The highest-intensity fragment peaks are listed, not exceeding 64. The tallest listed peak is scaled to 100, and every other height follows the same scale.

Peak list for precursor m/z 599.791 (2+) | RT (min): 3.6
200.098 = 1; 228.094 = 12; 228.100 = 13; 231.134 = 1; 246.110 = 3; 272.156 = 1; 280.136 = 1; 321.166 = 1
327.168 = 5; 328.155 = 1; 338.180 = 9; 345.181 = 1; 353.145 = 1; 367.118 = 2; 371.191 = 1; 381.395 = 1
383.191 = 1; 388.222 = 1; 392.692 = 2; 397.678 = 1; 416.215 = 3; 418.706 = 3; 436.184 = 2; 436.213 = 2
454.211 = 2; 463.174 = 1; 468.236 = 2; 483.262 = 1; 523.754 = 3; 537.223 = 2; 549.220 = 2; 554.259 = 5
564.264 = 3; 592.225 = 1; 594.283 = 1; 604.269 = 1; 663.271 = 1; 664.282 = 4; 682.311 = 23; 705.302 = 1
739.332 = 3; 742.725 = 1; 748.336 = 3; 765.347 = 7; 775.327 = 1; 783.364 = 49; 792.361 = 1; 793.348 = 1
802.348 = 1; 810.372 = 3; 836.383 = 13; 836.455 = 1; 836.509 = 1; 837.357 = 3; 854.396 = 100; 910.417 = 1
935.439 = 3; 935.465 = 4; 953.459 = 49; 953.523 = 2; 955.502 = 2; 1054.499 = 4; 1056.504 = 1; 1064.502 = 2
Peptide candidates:
* [+57.0215]-STVATQTDYR (high)
Mods: carbamidomethylation on the N-terminus | Elemental formula: C49H79N15O20 | Intensity explained: 79% | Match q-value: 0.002 | Protein: Cilia- and flagella-associated protein 91 (Cfap91, Q8BRC6) | Taxon: Mus musculus
Explained peaks: 338.180 = y2; 554.259 = y4; 682.311 = y5; 783.364 = y6; 854.396 = y7; 953.459 = y8; 1054.499 = y9; 246.110 = b2; 345.181 = b3; 416.215 = b4; 436.184 = y3-NH3; 537.223 = y4-NH3; 765.347 = y6-H2O; 836.383 = y7-H2O; 837.357 = y7-NH3; 418.706 = y7-H2O²⁺; 935.465 = y8-H2O; 468.236 = y8-H2O²⁺; 228.100 = b2-H2O; 327.168 = b3-H2O; 388.222 = a4

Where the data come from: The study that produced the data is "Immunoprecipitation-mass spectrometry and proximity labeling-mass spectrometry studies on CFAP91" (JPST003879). Taxon: Mus musculus. The study asks which proteins interact with or lie close to the radial spoke 3 protein CFAP91 in mouse testis and sperm. Testis lysates from wild-type mice and from Cfap91 knockout mice rescued with a CFAP91-BioID2-3xFLAG transgene were immunoprecipitated with anti-FLAG. Sperm from the same genotypes were biotin-labelled and streptavidin pull-downs were analysed by LC-MS/MS. Sample conditions: method: nanoLC-MS/MS, timsTOF Pro. Proteolysis: trypsin.